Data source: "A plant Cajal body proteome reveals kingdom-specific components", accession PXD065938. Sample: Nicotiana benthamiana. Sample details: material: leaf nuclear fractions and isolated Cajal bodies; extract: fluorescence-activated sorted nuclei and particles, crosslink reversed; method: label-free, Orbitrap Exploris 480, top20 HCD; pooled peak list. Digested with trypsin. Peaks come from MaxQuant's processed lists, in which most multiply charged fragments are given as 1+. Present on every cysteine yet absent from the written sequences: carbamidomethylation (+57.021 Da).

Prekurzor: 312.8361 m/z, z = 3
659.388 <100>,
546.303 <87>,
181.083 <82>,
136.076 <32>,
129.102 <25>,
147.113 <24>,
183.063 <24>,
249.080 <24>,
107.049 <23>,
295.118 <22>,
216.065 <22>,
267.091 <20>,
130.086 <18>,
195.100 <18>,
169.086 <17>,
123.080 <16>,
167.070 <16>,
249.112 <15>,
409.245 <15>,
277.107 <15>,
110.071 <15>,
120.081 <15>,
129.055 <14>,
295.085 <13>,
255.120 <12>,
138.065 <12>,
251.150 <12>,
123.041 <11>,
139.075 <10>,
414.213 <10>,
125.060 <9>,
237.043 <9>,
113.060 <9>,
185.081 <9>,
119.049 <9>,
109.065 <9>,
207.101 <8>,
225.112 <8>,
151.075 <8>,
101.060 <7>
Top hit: NYLHYVK (confidence 0.98)
Mods: none; Formula: C45H65N11O11; Monoisotopic mass: 935.4865 Da; Mass error: -0.0 ppm; Share of listed intensity explained: 40%; Bond coverage: 4 of 6; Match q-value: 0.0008; Measured neutral mass: 935.486 Da; Residues the ladder does not order: N1-Y2, Y5-V6
Ions assigned: 147.113 -> y1 +K | 409.245 -> y3 +YV | 546.303 -> y4 +H | 659.388 -> y5 +L | 129.102 -> y1-H2O | 130.086 -> y1-NH3 | 414.213 -> int YLH | 110.071 -> immonium H | 136.076 -> immonium Y